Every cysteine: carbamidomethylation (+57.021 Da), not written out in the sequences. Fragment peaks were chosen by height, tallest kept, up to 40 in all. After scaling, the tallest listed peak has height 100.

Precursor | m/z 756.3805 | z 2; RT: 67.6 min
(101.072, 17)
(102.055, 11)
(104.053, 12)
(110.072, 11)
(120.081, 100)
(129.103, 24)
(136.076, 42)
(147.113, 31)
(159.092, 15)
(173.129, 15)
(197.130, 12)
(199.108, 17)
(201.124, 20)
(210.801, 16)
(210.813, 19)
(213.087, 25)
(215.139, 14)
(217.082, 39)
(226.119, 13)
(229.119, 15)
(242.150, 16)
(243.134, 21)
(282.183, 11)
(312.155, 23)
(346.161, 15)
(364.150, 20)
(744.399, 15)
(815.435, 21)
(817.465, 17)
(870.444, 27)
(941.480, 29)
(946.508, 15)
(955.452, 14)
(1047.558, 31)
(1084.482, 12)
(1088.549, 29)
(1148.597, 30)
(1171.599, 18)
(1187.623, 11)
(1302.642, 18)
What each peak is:
| m/z | ion |
|---|---|
| 102.06 | imm E |
| 120.08 | imm F |
| 129.10 | y(1)-H2O+ |
| 147.11 | y(1)+ |
| 217.08 | b(2)+ |
| 364.15 | b(3)+ |
| 817.47 | y(7)+ |
| 946.51 | y(8)+ |
| 1047.56 | y(9)+ |
| 1148.60 | y(10)+ |
Putative IDs:
1. TDFTTEEVTDLLK	0.99
Modifications: none | Calculated mass: 1510.7403 Da | Intensity explained: 37% | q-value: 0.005 | Protein match: Protein OS-9-like (LOC116299184, A0A6P8I8W2) | Stretches of unproven order: T1-D2, E7-L12

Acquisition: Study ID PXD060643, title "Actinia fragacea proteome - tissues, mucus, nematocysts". This sample is of Actinia fragacea origin. Conditions of this sample: extract: SDT buffer protein extract, trypsin digest. For digestion, trypsin was used. Fragment spectra were generated by HCD and measured on Q Exactive HF.